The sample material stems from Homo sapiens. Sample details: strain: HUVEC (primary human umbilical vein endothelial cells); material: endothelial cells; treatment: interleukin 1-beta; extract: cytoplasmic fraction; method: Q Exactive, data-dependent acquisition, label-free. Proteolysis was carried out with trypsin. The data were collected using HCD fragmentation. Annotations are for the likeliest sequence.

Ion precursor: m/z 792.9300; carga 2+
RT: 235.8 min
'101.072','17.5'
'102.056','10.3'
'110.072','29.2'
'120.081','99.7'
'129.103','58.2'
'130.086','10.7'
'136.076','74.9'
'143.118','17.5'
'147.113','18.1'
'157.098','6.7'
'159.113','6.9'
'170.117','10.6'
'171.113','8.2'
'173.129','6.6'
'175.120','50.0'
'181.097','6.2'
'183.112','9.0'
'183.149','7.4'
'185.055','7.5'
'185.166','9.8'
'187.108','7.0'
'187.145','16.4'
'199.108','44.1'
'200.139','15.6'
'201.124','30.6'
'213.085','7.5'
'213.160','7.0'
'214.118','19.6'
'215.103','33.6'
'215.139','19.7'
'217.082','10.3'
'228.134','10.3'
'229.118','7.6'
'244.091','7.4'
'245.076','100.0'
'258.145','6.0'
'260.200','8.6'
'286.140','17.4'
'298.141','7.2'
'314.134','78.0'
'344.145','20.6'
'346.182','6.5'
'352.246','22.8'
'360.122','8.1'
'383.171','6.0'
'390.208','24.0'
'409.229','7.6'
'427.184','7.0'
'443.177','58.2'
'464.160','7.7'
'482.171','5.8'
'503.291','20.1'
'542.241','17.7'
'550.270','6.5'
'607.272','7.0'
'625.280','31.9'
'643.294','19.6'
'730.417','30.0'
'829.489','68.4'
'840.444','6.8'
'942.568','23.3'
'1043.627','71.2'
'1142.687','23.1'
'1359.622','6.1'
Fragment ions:
175.120: y_1+
390.208: y_3+
503.291: y_4+
730.417: y_6+
829.489: y_7+
942.568: y_8+
1043.627: y_9+
1142.687: y_10+
199.108: b_2+
314.134: b_3+
443.177: b_4+
542.241: b_5+
643.294: b_6+
181.097: b_2-H2O+
625.280: b_6-H2O+
171.113: a_2+
286.140: a_3+
173.129: internal-VT-CO
183.112: internal-VT-H2O
185.166: internal-IV-CO
187.108: internal-VD-CO
187.145: internal-TI-CO
200.139: internal-NI-CO
201.124: internal-VT
213.160: internal-IV
214.118: internal-VN
215.103: internal-VD
215.139: internal-TI
217.082: internal-DE-CO
228.134: internal-NI
229.118: internal-EV
245.076: internal-DE
344.145: internal-VDE
102.056: imm. E
Top hit: [Acetyl]-GVDEVTIVNILTNR
Est. probability: 0.99
Modified residues: acetylation on the N-terminus
Chemical formula: C68H117N19O24
Monoisotopic mass: 1583.8519 Da
Bonds covered: 10 of 13
Protein: Annexin A2 (ANXA2, P07355)
Residues: 50-63
Taxon: Homo sapiens
Precursor neutral mass: 1583.845 Da